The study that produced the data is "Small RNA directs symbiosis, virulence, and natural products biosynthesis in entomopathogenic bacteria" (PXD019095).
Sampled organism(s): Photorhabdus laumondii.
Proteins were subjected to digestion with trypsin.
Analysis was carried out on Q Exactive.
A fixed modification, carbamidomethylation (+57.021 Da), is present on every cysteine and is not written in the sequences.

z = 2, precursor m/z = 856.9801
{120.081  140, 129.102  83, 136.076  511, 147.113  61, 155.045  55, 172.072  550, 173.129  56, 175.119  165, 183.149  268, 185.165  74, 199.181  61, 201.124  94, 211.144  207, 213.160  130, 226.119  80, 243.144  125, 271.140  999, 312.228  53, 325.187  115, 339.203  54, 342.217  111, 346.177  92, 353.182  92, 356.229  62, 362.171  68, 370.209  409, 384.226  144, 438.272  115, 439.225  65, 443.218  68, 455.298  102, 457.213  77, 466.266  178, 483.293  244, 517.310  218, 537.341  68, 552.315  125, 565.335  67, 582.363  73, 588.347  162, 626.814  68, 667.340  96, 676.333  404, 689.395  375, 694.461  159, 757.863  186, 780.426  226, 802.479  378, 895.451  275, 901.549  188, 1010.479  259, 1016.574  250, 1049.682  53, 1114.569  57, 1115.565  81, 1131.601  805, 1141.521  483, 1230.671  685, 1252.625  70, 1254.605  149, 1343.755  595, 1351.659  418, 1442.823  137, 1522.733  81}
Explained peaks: 155.045 -> b2-NH3 | 172.072 -> b2 | 175.119 -> y1 | 185.165 -> internal VL-CO | 213.160 -> internal VL | 243.144 -> a3 | 271.140 -> b3 | 312.228 -> internal VVL | 342.217 -> y3-NH3 | 353.182 -> b4-NH3 | 370.209 -> b4 | 443.218 -> internal LVDD | 455.298 -> a5 | 466.266 -> b5-NH3 | 483.293 -> b5 | 517.310 -> y5 | 565.335 -> b6-NH3 | 582.363 -> b6 | 588.347 -> y6 | 689.395 -> y7 | 802.479 -> y8 | 901.549 -> y9 | 1016.574 -> y10 | 1114.569 -> y11-NH3 | 1131.601 -> y11 | 1230.671 -> y12 | 1343.755 -> y13 | 1442.823 -> y14
Candidate: GNVVLVDDVITAGTAIR (prob. 99%)
Theoretical neutral mass: 1711.9468 Da | Share of listed intensity explained: 57% | Source protein: Orotate phosphoribosyltransferase (pyrE, Q7MY25) | Species: Photorhabdus laumondii | Order not fixed by the main ion series: G1-N2, G13-I16